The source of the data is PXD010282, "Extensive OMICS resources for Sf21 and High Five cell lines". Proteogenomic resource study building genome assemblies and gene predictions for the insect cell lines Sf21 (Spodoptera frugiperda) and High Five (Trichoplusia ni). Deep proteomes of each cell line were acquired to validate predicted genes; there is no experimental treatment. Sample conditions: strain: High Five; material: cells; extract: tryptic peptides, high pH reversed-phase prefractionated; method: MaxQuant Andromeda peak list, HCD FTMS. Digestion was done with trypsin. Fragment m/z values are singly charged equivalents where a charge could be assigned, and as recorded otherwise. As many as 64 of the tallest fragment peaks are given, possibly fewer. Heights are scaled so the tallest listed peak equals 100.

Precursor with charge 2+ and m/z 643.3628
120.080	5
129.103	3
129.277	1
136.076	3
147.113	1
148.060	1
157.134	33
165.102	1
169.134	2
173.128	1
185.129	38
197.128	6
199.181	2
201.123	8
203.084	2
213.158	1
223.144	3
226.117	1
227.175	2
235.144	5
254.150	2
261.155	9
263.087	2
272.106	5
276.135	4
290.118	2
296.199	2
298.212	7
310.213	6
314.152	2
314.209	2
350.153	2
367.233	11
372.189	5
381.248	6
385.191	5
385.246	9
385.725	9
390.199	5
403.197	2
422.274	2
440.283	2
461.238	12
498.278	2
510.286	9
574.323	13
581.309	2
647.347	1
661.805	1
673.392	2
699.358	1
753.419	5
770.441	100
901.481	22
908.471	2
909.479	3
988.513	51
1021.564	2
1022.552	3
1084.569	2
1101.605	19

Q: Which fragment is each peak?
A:
y7 770.441
y9 988.513
b2 185.129
a2 157.134
y8 901.481
y10 1101.605
y5 574.323
y4 461.238
b4-H2O 367.233
y2 261.155
y7++ 385.725
b4 385.246
int. LS 201.123
b3 298.212
int. PVL 310.213
int. PV 197.128
int. PVLA 381.248
y7-NH3 753.419
y3-H2O 372.189
y3 390.199
y1-H2O 129.103
int. LLS 314.209
int. PV-CO 169.134
int. LL 227.175
b5-H2O 498.278
int. LLS-H2O 296.199
y6 673.392
int. LL-CO 199.181
y10-NH3 1084.569
int. LS-CO 173.128
int. VL 213.158
y1 147.113

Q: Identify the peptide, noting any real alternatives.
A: ALLSMPVLAENK
Estimated probability: 0.99

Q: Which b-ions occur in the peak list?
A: b2, b3 and b4.

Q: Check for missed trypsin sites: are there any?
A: Zero.